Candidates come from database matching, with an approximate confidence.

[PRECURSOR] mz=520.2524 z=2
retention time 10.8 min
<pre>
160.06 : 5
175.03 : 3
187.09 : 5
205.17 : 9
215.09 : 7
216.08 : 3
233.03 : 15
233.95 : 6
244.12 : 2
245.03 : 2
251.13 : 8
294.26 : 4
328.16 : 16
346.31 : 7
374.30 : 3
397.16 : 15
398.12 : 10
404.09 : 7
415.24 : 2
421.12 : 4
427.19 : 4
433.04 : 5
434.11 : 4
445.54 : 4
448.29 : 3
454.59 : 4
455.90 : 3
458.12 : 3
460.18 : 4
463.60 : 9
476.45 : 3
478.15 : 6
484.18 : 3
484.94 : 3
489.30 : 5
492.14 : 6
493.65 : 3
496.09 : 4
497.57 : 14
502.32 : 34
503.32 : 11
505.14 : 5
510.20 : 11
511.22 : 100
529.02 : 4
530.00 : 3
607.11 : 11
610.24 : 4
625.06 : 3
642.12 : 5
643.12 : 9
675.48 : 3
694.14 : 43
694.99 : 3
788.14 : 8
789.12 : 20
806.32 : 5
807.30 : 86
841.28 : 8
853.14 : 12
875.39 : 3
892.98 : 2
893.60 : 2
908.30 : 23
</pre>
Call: MTLSEETTK [very strong]
PTMs: none; Calculated monoisotopic mass: 1038.4903 Da; Mass error: -0.1 ppm; Bond coverage: 5 of 8; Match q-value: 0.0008; Stretches of unproven order: E6-K9
Peak assignments: 478.15 (y4) | 607.11 (y5) | 694.14 (y6) | 807.30 (y7) | 908.30 (y8) | 233.03 (b2) | 433.04 (b4) | 460.18 (y4-H2O) | 215.09 (b2-H2O) | 328.16 (b3-H2O) | 415.24 (b4-H2O) | 875.39 (b8-H2O) | 205.17 (a2) | 511.22 (precursor-H2O²⁺) | 694.99 (y6 iso1)

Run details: Digestion protease: trypsin. Measured on Orbitrap Fusion Lumos (CID). Expect fragment mass errors of up to 0.5 m/z.